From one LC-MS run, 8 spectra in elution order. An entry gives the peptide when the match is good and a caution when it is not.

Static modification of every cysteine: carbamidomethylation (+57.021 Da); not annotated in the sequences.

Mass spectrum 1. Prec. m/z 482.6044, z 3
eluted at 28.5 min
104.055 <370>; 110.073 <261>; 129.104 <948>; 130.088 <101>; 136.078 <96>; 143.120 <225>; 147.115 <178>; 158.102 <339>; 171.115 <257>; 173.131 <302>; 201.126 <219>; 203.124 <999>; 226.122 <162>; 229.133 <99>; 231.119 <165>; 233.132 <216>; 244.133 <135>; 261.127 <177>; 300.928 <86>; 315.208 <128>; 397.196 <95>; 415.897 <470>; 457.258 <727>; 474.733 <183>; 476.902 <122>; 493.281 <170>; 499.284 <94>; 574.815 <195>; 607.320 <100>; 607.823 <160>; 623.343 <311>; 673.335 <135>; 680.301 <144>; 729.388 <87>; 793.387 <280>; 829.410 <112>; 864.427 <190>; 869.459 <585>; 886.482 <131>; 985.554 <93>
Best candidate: ISPYVNNTKNPAK
Assignment confidence: 0.99
Modifications: none | Theoretical neutral mass: 1444.7674 Da | Error: +16.5 ppm
Marked peaks: 129.104 -> y_1-H2O | 869.459 -> y_8-NH3 | 415.897 -> y_11^3+ | 623.343 -> y_11^2+ | 173.131 -> a_2 | 201.126 -> b_2 | 574.815 -> y_10^2+ | 147.115 -> y_1 | 493.281 -> y_9^2+ | 886.482 -> y_8 | 315.208 -> y_3 | 130.088 -> y_1-NH3 | 136.078 -> Imm-Y | 985.554 -> y_9

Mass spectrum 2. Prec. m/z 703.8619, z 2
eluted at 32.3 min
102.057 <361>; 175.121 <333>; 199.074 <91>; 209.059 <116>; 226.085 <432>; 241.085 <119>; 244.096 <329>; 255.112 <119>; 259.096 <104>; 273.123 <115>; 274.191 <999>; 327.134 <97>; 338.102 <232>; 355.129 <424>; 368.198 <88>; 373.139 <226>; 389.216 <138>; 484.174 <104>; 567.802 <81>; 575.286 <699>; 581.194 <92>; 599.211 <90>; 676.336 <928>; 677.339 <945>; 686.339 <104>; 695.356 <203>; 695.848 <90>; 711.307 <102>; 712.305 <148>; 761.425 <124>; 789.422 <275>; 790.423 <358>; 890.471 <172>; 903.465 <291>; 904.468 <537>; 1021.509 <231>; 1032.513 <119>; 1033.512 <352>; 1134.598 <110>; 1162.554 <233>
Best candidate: NGTLMEKDETIR
Assignment confidence: 0.90
Modifications: none | Theoretical neutral mass: 1405.6871 Da | Error: +15.7 ppm
Marked peaks: 102.057 -> Imm-E | 175.121 -> y_1 | 1021.509 -> y_8 | 890.471 -> y_7 | 761.425 -> y_6 | 255.112 -> b_3-H2O | 273.123 -> b_3 | 1134.598 -> y_9 | 368.198 -> b_4-H2O | 567.802 -> y_9^2+
Likely co-fragmented peptide: ENEENLTGEDVR (2+), giving 244.096 -> b_2 | 274.191 -> y_2 | 373.139 -> b_3 | 575.286 -> y_5 | 676.336 -> y_6 | 789.422 -> y_7 | 903.465 -> y_8 | 1032.513 -> y_9

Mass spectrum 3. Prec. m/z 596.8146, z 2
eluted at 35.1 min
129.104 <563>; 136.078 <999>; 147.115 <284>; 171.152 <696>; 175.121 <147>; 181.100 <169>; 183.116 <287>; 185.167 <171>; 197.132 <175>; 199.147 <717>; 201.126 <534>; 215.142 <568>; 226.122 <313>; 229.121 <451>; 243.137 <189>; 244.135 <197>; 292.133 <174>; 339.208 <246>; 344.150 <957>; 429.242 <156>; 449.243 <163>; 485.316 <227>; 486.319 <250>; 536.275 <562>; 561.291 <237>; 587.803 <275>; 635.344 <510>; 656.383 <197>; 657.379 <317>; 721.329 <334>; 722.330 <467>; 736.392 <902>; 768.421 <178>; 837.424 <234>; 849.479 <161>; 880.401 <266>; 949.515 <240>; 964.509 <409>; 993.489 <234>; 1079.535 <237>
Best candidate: LDDLTVSSSAGK
Assignment confidence: 0.99
Modifications: none | Theoretical neutral mass: 1191.5983 Da | Error: +13.7 ppm
Marked peaks: 344.150 -> b_3 | 736.392 -> y_8 | 129.104 -> y_1-H2O | 536.275 -> y_6 | 201.126 -> a_2 | 635.344 -> y_7 | 229.121 -> b_2 | 964.509 -> y_10 | 147.115 -> y_1 | 587.803 -> precursor-H2O^2+ | 1079.535 -> y_11 | 449.243 -> y_5 | 849.479 -> y_9 | 429.242 -> DLTV internal

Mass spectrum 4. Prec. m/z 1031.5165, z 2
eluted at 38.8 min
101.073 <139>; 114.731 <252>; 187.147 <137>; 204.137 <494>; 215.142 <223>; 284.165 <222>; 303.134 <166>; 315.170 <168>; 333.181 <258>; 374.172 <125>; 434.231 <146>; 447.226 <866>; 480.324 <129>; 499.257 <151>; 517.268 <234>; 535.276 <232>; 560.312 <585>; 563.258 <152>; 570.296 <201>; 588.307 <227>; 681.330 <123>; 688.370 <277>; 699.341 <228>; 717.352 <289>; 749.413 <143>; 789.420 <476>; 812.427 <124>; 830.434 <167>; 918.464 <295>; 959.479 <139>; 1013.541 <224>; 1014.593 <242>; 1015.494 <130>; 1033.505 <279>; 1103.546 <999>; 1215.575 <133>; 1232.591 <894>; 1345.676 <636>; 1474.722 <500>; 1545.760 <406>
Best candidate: LTSSQAELEANETQLNEGK
Assignment confidence: 0.99
Modifications: none | Theoretical neutral mass: 2060.9862 Da | Error: +15.6 ppm
Marked peaks: 1103.546 -> y_10 | 1232.591 -> y_11 | 447.226 -> y_4 | 1345.676 -> y_12 | 560.312 -> y_5 | 1474.722 -> y_13 | 204.137 -> y_2 | 789.420 -> y_7 | 1545.760 -> y_14 | 918.464 -> y_8 | 717.352 -> b_7 | 688.370 -> y_6 | 333.181 -> y_3 | 517.268 -> b_5 | 699.341 -> b_7-H2O | 588.307 -> b_6 | 215.142 -> b_2 | 284.165 -> b_3-H2O | 570.296 -> b_6-H2O | 315.170 -> y_3-H2O | 830.434 -> b_8 | 303.134 -> SSQ internal | 499.257 -> b_5-H2O | 959.479 -> b_9 | 101.073 -> Imm-Q | 187.147 -> a_2 | 1215.575 -> y_11-NH3 | 374.172 -> SSQA internal | 812.427 -> b_8-H2O

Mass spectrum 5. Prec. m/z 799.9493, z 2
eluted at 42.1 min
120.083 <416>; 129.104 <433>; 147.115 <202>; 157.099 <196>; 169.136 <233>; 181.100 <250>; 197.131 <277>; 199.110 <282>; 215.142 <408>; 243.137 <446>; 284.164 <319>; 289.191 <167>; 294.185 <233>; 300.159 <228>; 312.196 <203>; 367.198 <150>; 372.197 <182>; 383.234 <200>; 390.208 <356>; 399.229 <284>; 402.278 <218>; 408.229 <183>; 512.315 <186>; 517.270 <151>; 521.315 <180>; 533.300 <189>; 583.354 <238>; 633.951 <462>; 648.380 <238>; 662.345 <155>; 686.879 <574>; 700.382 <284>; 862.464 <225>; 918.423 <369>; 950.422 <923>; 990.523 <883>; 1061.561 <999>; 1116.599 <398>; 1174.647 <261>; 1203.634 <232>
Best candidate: KAPVSPWGQPALGYK
Assignment confidence: 0.90
Modifications: none | Theoretical neutral mass: 1597.8617 Da | Error: +14.0 ppm
Marked peaks: 129.104 -> y_1-H2O | 1116.599 -> y_10 | 700.382 -> y_13^2+ | 648.380 -> y_6 | 1203.634 -> y_11 | 147.115 -> y_1
Likely co-fragmented peptide: VGAPTIAGATVEGTVEK (2+), giving 157.099 -> b_2 | 533.300 -> y_5 | 662.345 -> y_6 | 862.464 -> y_8 | 990.523 -> y_10 | 1061.561 -> y_11 | 1174.647 -> y_12

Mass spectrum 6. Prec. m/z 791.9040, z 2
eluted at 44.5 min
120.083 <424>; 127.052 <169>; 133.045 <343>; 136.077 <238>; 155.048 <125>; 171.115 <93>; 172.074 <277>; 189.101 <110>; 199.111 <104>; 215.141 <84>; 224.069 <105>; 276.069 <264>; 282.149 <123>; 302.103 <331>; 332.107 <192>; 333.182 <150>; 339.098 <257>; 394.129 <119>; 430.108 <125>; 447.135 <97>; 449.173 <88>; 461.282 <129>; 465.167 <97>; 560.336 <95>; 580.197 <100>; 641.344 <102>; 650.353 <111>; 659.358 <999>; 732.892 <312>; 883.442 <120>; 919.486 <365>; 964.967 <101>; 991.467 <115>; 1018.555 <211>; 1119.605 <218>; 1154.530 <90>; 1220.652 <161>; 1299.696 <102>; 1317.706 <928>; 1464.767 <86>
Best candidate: ITLTYFDTEGASHK
Assignment confidence: 0.60
Marked peaks: 120.083 -> Imm-F | 136.077 -> Imm-Y | 991.467 -> y_9 | 1154.530 -> y_10 | 215.141 -> b_2

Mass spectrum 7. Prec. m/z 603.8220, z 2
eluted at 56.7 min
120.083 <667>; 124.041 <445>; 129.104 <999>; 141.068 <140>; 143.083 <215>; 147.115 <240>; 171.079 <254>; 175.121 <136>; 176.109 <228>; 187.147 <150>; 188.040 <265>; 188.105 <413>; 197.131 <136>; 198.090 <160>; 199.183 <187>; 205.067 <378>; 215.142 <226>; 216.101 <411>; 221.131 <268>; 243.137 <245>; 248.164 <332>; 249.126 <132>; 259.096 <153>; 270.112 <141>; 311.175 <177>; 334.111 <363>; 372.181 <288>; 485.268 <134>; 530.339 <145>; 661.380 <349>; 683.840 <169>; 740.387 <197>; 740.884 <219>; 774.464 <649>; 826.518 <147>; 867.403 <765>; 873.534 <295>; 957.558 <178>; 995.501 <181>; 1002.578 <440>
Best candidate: GM[+15.9949]EVLMELIR
Assignment confidence: 0.99
Modifications: oxidation on M2 | Theoretical neutral mass: 1205.6148 Da | Error: +12.1 ppm
Marked peaks: 774.464 -> y_6 | 1002.578 -> y_8 | 205.067 -> b_2 | 334.111 -> b_3 | 661.380 -> y_5 | 873.534 -> y_7 | 530.339 -> y_4 | 270.112 -> b_3-CH4SO | 141.068 -> b_2-CH4SO | 175.121 -> y_1

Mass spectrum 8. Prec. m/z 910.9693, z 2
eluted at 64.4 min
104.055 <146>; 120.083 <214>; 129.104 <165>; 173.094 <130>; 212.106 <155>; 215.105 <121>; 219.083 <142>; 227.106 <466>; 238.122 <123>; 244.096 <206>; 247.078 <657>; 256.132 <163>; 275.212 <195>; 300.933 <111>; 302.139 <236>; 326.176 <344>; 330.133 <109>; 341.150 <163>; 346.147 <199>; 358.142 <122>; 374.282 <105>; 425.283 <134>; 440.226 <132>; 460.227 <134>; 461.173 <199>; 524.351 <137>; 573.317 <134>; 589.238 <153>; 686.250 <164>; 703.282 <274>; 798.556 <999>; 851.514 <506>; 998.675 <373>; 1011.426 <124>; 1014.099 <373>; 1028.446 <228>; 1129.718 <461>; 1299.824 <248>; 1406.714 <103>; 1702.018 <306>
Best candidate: TAEIEAEMLLIEAEMK
Assignment confidence: 0.60
Marked peaks: 302.139 -> b_3 | 104.055 -> Imm-M | 460.227 -> y_4-H2O | 173.094 -> b_2 | 1406.714 -> y_12

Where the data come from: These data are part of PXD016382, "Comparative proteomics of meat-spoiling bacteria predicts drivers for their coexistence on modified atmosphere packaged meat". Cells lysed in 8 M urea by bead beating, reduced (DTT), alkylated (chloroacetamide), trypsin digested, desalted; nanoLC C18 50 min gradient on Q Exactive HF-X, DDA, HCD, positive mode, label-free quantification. Proteins were cut into peptides with trypsin. The instrument was Q Exactive HF-X, and the fragmentation method was HCD.